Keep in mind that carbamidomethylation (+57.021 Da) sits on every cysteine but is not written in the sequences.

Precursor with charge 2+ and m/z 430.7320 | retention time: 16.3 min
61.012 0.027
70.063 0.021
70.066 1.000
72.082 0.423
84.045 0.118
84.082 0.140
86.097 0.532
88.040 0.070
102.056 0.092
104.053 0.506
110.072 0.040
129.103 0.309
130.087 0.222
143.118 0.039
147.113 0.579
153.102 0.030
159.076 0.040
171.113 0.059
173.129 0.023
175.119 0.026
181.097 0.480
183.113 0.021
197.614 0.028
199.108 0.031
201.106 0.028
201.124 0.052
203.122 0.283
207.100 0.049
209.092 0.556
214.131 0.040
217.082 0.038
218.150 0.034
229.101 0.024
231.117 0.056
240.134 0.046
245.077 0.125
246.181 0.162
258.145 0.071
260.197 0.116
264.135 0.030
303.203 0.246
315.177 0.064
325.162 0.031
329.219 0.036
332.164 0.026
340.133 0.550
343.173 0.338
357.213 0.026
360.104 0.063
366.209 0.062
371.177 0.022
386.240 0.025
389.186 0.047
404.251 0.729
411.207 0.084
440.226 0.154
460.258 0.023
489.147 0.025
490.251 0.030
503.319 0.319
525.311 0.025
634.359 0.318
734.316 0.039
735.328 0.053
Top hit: EPMVTGVK (confidence 0.99)
Molecular formula: C37H65N9O12S
Monoisotopic mass: 859.4473 Da
Explained intensity: 72%
Backbone bonds with an ion: 7 of 7
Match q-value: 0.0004
Observed mass: 859.449 Da
Residues whose order the peaks leave open: none
Matched peaks:
- immonium P, 70.066
- immonium V, 72.082
- immonium E-18, 84.045
- immonium K-17, 84.082
- a1, 102.056
- immonium M, 104.053
- y1-18, 129.103
- y1-17, 130.087
- y1, 147.113
- internal TG, 159.076
- internal VT-28, 173.129
- internal VT-18, 183.113
- a2, 199.108
- internal PM-28, 201.106
- internal VT, 201.124
- internal MV-28, 203.122
- b2-18, 209.092
- internal PM, 229.101
- internal MV, 231.117
- internal VTG-18, 240.134
- y2, 246.181
- internal VTG, 258.145
- y3, 303.203
- internal MVT, 332.164
- b3-18, 340.133
- internal VTGV, 357.213
- y7(2+), 366.209
- y4-18, 386.240
- internal MVTG, 389.186
- y4, 404.251
- y5, 503.319
- y6, 634.359

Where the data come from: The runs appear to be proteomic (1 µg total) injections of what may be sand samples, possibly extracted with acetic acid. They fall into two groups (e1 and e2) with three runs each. Digest: trypsin. Fragment ions were generated by HCD.